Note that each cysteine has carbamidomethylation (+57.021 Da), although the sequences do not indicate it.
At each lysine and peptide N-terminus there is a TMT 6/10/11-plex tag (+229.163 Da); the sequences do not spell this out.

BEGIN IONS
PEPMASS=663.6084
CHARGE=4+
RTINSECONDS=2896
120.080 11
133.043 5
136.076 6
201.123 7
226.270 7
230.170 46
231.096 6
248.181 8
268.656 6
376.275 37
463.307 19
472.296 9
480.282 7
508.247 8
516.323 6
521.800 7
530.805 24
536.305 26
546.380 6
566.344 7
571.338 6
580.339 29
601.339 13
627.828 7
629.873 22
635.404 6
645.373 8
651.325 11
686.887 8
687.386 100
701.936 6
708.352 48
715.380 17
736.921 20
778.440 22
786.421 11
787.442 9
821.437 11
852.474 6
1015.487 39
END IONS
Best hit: DKEQTVVDVTEQLGDCK (confidence 99%)
Formula: C104[13C]12H194N25[15N]3O39S | Monoisotopic mass: 2650.4092 Da | Precursor mass error: -1.8 ppm | Matched intensity: 67% | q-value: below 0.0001 | Protein: Putative RNA polymerase II subunit B1 CTD phosphatase RPAP2 (RPAP2, Q8IXW5) | Residues whose order the peaks leave open: D1-Q4, E11-Q12, G14-D15
Assigned peaks:
ion	m/z
b8++	687.39
y4	708.35
whole tag	230.17
y1	376.28
b6++	580.34
y2	536.31
b5++	530.81
b7++	629.87
b10-H2O++	778.44
b9++	736.92
y5	821.44
b10++	787.44
internal TV	201.12
b4++	480.28
b5-H2O++	521.80
b6-H2O++	571.34
y2++	268.66
internal TE	231.10
imm(C(cam))	133.04

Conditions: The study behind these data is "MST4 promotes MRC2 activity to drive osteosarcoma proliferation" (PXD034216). This sample is of Homo sapiens origin. Experimental condition: strain: SaOS-2; material: osteosarcoma cells; tmt mix: MST4 overexpression and empty vector control, three replicates each. The digesting enzyme was trypsin. Tandem mass spectra were obtained on Orbitrap Fusion by means of HCD fragmentation.